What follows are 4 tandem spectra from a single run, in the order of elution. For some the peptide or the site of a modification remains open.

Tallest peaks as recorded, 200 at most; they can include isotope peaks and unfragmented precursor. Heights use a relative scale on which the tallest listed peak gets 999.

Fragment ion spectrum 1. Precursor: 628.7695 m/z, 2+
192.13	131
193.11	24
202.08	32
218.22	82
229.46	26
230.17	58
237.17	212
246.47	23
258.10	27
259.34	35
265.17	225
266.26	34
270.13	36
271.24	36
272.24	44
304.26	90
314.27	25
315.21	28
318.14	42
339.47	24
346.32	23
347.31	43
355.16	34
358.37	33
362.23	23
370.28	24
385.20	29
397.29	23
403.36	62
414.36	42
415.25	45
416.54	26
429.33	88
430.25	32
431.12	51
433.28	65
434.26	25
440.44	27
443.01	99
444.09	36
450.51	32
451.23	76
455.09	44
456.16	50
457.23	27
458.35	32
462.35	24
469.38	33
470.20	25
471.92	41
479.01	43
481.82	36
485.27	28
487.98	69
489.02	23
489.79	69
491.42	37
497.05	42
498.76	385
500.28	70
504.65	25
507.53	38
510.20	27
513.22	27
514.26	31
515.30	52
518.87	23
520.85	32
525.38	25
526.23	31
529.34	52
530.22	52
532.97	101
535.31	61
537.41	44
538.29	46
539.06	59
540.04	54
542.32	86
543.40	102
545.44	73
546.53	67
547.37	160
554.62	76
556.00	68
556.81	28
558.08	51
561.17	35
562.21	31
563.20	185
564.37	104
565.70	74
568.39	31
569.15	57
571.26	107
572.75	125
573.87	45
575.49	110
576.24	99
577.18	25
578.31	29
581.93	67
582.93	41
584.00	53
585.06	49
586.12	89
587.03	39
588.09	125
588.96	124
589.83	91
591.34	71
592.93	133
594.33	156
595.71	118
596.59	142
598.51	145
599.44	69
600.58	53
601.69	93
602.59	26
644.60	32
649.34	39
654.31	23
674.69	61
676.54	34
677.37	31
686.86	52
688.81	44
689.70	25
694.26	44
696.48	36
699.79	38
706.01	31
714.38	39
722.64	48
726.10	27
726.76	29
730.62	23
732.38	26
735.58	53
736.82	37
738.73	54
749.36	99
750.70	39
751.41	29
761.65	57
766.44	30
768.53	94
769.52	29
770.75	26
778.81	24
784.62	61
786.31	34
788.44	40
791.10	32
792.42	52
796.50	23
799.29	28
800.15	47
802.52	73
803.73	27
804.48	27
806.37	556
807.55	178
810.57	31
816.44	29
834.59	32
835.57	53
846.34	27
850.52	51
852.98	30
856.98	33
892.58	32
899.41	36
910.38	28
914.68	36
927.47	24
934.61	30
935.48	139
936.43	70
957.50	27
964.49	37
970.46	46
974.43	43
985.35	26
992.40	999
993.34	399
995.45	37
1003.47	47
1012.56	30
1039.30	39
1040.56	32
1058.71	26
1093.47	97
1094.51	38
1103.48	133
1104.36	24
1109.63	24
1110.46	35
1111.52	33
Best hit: YTGEGE(cam)SEEAK
Conf.: medium
Peak assignments:
218.22 → y2
563.20 → y5
749.36 → y6
806.37 → y7
935.48 → y8
992.40 → y9
1093.47 → y10
547.37 → y10^2
265.17 → b2
451.23 → b4
694.26 → b6
910.38 → b8
1110.46 → b10
974.43 → y9-H2O
304.26 → b3-H2O
237.17 → a2
807.55 → y7 M+1
936.43 → y8 M+1
993.34 → y9 M+1
1094.51 → y10 M+1

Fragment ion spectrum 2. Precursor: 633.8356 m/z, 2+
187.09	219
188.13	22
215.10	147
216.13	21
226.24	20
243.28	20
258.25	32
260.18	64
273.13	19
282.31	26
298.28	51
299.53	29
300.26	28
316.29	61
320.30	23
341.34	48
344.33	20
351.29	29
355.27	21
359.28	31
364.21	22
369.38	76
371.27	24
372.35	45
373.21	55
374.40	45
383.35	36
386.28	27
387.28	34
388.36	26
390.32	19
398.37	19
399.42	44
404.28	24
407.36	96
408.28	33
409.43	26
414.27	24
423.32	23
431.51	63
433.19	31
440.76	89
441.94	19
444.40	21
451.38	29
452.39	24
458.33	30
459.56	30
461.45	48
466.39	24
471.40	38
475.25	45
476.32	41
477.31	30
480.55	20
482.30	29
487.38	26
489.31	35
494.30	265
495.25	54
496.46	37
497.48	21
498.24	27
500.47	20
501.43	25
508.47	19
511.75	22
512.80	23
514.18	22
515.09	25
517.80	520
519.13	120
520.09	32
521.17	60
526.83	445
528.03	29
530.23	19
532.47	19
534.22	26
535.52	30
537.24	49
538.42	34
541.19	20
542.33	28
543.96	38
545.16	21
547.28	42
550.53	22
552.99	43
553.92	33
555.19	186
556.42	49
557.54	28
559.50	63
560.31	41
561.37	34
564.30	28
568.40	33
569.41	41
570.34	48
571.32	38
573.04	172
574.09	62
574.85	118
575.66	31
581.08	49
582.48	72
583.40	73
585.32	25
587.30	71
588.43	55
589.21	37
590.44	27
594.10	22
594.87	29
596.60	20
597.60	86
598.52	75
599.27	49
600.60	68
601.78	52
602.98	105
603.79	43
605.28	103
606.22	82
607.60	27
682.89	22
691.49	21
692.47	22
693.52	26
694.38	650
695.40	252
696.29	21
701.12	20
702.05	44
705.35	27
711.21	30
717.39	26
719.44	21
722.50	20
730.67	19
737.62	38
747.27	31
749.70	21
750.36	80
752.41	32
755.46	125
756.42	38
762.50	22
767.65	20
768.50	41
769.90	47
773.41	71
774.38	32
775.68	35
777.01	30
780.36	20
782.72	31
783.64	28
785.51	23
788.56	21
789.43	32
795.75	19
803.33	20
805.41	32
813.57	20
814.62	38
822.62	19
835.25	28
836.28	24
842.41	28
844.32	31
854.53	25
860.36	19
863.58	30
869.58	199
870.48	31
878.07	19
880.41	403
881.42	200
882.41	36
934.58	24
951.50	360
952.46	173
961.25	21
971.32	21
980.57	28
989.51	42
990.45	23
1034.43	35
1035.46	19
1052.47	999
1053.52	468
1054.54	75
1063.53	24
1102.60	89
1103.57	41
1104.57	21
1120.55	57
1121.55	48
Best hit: TLTAE(cam)AESFLK
Conf.: fairly high
Peak assignments:
260.18 → y2
407.36 → y3
494.30 → y4
694.38 → y6
880.41 → y7
440.76 → y7^2
951.50 → y8
1052.47 → y9
526.83 → y9^2
215.10 → b2
387.28 → b4
773.41 → b7
860.36 → b8
1120.55 → b10
605.28 → y5-H2O
517.80 → y9-H2O^2
555.19 → b5-H2O
755.46 → b7-H2O
842.41 → b8-H2O
1102.60 → b10-H2O
187.09 → a2
408.28 → y3 M+1
495.25 → y4 M+1
695.40 → y6 M+1
756.42 → b7-H2O M+1
774.38 → b7 M+1
881.42 → y7 M+1
952.46 → y8 M+1
1053.52 → y9 M+1
1103.57 → b10-H2O M+1
1121.55 → b10 M+1

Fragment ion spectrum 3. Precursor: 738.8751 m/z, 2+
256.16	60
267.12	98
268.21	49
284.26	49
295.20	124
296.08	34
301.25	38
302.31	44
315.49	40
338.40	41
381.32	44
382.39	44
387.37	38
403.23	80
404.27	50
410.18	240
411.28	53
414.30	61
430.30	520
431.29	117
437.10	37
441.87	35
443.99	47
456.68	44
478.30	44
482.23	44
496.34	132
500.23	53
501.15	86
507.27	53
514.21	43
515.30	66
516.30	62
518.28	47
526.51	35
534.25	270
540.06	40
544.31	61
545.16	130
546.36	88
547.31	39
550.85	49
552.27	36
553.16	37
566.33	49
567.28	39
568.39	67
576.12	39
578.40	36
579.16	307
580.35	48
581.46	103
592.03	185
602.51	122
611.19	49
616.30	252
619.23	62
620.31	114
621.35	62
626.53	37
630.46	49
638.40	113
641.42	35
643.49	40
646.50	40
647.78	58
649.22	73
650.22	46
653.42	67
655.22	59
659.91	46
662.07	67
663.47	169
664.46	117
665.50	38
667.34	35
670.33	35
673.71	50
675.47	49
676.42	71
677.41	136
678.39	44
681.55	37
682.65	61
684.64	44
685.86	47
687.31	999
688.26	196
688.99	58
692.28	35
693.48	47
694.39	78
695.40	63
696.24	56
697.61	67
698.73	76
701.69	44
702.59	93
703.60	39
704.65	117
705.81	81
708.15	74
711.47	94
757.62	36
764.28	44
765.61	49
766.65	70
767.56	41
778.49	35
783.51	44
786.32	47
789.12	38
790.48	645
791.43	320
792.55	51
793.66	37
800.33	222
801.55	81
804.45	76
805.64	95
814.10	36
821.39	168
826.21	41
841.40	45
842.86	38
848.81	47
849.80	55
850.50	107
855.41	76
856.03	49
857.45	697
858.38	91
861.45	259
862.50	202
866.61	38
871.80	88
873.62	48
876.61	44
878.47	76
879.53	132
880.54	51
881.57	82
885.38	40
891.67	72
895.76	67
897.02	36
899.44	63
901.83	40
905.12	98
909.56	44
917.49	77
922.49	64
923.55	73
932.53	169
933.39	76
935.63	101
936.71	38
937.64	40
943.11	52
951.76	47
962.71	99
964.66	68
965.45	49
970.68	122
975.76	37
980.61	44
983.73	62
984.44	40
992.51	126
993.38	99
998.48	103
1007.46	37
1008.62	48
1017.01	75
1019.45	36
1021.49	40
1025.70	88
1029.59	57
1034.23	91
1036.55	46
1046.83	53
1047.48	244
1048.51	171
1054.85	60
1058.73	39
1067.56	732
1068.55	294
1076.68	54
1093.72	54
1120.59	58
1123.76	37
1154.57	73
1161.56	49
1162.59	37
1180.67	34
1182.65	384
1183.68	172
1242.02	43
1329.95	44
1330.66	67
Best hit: FFDPLGLAADPE(cam)K
Conf.: medium
Peak assignments:
430.30 → y3
545.16 → y4
616.30 → y5
687.31 → y6
800.33 → y7
857.45 → y8
1067.56 → y10
534.25 → y10^2
1182.65 → y11
592.03 → y11^2
295.20 → b2
410.18 → b3
507.27 → b4
620.31 → b5
677.41 → b6
790.48 → b7
861.45 → b8
932.53 → b9
1047.48 → b10
1330.66 → b12
670.33 → y6-NH3
267.12 → a2
411.28 → b3 M+1
431.29 → y3 M+1
678.39 → b6 M+1
688.26 → y6 M+1
791.43 → b7 M+1
858.38 → y8 M+1
933.39 → b9 M+1
1048.51 → b10 M+1
1068.55 → y10 M+1
1183.68 → y11 M+1

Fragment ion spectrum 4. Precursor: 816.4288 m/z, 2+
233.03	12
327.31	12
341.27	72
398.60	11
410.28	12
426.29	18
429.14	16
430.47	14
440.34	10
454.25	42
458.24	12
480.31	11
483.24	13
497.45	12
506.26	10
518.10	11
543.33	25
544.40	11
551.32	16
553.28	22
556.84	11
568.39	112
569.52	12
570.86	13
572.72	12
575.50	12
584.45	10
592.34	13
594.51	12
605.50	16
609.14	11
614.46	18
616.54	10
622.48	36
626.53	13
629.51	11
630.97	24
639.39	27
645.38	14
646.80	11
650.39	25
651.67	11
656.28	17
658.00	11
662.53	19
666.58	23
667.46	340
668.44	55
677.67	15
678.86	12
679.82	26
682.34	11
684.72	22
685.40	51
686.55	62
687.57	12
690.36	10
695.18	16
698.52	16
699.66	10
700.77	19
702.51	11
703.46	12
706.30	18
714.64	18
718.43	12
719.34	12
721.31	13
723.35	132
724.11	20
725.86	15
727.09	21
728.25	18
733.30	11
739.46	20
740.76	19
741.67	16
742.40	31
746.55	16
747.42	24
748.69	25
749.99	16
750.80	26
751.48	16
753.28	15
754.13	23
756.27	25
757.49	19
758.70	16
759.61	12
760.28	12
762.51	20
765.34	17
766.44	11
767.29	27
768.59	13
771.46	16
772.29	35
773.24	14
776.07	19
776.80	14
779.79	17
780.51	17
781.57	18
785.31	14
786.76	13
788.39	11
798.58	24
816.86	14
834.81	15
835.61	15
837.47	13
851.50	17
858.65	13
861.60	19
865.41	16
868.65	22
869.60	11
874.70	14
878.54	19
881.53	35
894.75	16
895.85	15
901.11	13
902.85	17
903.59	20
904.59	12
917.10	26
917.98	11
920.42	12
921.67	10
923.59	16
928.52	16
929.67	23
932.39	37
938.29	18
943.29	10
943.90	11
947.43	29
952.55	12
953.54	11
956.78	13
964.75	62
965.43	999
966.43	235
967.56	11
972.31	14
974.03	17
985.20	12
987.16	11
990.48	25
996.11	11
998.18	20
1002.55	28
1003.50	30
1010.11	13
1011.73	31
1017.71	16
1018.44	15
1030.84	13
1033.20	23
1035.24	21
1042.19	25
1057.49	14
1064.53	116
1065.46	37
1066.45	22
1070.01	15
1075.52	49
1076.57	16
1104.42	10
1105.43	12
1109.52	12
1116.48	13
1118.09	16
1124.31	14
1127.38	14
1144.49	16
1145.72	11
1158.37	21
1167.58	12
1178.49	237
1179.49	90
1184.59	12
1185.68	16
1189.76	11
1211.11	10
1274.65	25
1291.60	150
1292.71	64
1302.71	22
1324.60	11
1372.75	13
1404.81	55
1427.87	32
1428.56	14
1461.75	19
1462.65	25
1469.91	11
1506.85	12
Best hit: (cam)-IGIINVPEWYDAGK
Conf.: fairly high
Peak assignments:
553.28 → y5
739.46 → y6
965.43 → y8
1064.53 → y9
1178.49 → y10
1291.60 → y11
1404.81 → y12
341.27 → b3
454.25 → b4
568.39 → b5
667.46 → b6
947.43 → y8-H2O
1274.65 → y11-NH3
650.39 → b6-NH3
747.42 → b7-NH3
639.39 → a6
569.52 → b5 M+1
668.44 → b6 M+1
966.43 → y8 M+1
1065.46 → y9 M+1
1179.49 → y10 M+1
1292.71 → y11 M+1

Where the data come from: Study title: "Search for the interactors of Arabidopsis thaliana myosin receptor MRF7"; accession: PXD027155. The sample derives from Arabidopsis thaliana. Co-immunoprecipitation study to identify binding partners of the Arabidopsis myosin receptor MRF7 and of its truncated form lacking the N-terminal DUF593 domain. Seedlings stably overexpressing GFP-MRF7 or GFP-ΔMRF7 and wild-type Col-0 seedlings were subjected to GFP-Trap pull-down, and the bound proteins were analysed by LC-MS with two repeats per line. Experimental condition: strain: Col-0; material: whole seedlings; genotype: wild type; treatment: GFP-Trap pull-down; time: 2 weeks; medium: half-strength MS agar; extract: GFP-Trap co-immunoprecipitate, in-gel trypsin digest. The sample was digested using trypsin. For these measurements the instrument was LTQ Orbitrap Velos and fragmentation was done by CID. Fragments were measured at unit resolution, so match them within 0.5 m/z.